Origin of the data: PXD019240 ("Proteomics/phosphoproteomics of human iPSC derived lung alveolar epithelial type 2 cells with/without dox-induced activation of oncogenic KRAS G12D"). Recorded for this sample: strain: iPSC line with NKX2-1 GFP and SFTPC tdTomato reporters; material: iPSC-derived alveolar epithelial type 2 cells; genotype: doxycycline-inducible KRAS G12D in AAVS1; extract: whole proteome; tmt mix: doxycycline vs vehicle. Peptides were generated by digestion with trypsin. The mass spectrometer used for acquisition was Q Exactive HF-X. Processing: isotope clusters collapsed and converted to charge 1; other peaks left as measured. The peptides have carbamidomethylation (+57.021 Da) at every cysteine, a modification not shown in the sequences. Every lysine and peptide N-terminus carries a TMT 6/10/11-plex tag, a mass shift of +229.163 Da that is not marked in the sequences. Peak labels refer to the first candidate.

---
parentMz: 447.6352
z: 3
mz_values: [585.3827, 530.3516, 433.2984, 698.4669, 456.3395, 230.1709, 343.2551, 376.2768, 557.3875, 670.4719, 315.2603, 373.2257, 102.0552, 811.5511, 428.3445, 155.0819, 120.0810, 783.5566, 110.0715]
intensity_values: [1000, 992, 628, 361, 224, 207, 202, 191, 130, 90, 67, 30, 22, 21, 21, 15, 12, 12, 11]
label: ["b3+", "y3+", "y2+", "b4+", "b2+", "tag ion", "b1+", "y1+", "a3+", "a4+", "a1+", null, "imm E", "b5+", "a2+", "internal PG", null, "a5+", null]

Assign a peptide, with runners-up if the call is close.
1) LLELLPGK (prob. 99%)

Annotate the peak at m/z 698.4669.
That peak, m/z 698.4669, is b4+: the first 4 residues (LLEL), charge 1+.

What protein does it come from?
Cleavage and polyadenylation specificity factor subunit 7 (CPSF7, Q8N684), residues 141 to 148.

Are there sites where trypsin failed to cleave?
The peptide contains none.

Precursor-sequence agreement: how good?
The error is -0.5 ppm relative to the theoretical m/z of 447.6354.